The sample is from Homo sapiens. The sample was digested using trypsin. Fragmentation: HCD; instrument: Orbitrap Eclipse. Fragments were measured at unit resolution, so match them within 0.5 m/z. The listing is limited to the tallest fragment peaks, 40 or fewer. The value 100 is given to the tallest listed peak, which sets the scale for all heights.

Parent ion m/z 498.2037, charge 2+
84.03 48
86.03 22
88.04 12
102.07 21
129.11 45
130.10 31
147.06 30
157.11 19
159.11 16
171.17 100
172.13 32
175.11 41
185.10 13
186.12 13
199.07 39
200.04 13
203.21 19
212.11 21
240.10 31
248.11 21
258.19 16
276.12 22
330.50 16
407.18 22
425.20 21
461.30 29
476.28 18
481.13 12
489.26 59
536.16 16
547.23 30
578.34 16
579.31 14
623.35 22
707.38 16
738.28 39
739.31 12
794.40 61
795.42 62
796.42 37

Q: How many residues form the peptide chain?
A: A total of 8 residues.

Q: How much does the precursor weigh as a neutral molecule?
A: The m/z less the proton mass (1.00728), all multiplied by 2, is 994.393 Da.

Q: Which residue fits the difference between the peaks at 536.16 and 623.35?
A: For a gap of 87.19, the match is serine (S), with residue mass 87.03.

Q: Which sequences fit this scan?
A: EQDSEMEK (very high, 99%)

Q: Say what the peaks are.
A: 102.07 a1 | 129.11 y1-H2O | 147.06 y1 | 240.10 b2-H2O | 258.19 b2 | 276.12 y2 | 407.18 y3 | 489.26 p-H2O 2+ | 536.16 y4 | 623.35 y5 | 738.28 y6 | 739.31 y6 iso1

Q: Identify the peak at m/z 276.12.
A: m/z 276.12 is assigned as y2, that is, the last 2 residues (EK), charge 1+.